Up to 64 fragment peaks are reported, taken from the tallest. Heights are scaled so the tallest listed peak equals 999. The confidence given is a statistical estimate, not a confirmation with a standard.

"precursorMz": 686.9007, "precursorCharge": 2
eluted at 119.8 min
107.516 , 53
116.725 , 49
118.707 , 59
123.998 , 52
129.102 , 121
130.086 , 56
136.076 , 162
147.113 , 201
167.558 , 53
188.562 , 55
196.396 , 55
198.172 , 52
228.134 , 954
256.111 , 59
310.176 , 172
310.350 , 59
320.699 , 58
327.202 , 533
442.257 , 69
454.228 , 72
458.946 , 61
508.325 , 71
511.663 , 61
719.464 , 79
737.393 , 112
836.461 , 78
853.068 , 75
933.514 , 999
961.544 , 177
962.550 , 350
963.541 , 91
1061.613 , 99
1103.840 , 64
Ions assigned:
- 933.514: y8
- 228.134: b2
- 327.202: b3
- 310.176: b3-NH3
- 737.393: y6
- 836.461: y7
Peptide call: LNVLPVSFSQLR (prob. 90%)
Mods: none
Elemental formula: C63H105N17O17
Theoretical neutral mass: 1371.7874 Da
Precursor mass error: -0.4 ppm
Intensity explained: 54%
Cleavages seen: 5 of 11
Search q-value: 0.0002
Source protein: Leucine-rich repeat-containing protein 59 (lrrc59, A0A671X8Q0)
Position in protein: 96-107
Organism: Sparus aurata
Residues the ladder does not order: L1-N2, S7-R12

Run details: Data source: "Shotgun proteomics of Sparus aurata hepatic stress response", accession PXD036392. Sample species: Sparus aurata. Sample conditions: material: liver; trial: overcrowding; time: 54 days. Digestion enzyme: trypsin. Spectra were acquired on Q Exactive.